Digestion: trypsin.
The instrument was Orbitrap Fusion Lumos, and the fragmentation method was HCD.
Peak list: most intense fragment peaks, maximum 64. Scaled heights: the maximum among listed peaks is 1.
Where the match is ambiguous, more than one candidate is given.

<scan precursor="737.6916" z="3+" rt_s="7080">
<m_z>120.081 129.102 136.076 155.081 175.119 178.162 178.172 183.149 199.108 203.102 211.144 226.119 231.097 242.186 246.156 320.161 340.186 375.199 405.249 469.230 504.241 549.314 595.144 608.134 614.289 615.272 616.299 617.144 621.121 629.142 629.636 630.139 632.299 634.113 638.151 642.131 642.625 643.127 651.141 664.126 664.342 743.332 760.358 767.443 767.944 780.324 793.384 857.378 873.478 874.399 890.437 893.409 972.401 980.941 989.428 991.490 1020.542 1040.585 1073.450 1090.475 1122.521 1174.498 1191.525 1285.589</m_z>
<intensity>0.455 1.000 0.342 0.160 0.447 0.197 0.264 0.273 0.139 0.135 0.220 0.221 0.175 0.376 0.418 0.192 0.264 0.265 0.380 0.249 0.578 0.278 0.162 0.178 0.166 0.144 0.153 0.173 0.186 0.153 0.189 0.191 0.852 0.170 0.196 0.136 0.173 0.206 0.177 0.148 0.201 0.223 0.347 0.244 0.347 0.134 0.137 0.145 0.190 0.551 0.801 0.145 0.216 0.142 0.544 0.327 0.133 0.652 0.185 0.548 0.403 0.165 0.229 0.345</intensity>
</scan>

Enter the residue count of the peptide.
Length: 18 residues.

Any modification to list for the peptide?
None.

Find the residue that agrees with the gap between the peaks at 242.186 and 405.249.
Difference 163.063, in line with tyrosine (Y) (residue mass 163.063).

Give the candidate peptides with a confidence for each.
LKYPLEEFTTDNQQEEAR [0.98]

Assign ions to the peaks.
y1 (175.119) | y2 (246.156) | y3 (375.199) | y4 (504.241) | y5 (632.299) | y6 (760.358) | y7 (874.399) | y8 (989.428) | y9 (1090.475) | y10 (1191.525) | b2 (242.186) | b3 (405.249) | b7 (873.478) | b8 (1020.542) | y5-H2O (614.289) | y5-NH3 (615.272) | y6-NH3 (743.332) | y7-NH3 (857.378) | y8-NH3 (972.401) | y9-NH3 (1073.450) | y10-NH3 (1174.498) | int(PL-CO) (183.149) | int(TT) (203.102) | int(PL) (211.144) | int(PLE) (340.186) | int(PLEE) (469.230) | int(PLEEF) (616.299) | immonium F (120.081) | immonium Y (136.076)

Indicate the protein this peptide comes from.
4-aminobutyrate aminotransferase, mitochondrial (Abat, P61922, Mus musculus), residues 251 to 268.

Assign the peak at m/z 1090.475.
m/z 1090.475 represents y9, namely the last 9 residues (TDNQQEEAR), charge 1+.